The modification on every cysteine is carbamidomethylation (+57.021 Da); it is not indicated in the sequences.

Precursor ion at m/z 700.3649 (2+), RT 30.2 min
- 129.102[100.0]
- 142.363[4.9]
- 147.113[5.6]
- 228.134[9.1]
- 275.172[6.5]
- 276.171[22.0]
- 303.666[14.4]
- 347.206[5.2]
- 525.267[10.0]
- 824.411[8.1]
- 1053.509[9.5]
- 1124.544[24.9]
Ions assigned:
y1 +K	147.113
y3 +GA	275.172
y5 +YS	525.267
y8 +GLE	824.411
y10 +TQ	1053.509
y11 +A	1124.544
b2 +FK	276.171
b3 +A	347.206
y1-H2O	129.102
Peptide call: FKATQGLEYSGAK [99%]
Modified residues: none; Elemental formula: C63H98N16O20; Share of listed intensity explained: 87%; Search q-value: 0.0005; Protein match: Alanine--tRNA ligase (alaS, A0AA88Z3R7); Location: 441-453; Observed mass: 1398.715 Da

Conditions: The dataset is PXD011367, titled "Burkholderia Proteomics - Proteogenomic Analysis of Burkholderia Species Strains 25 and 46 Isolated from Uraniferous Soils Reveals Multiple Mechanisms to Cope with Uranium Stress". Sampled organism(s): Burkholderia sp. H5.7(2011). Recorded for this sample: strain: SRS-46; genome: SAMN08567954; material: cells; treatment: untreated (no uranium); dose: 0 µM uranium; time: 1 day; medium: 4 M medium with 0.04% yeast extract. The enzyme used for digestion was trypsin. Run on Q Exactive.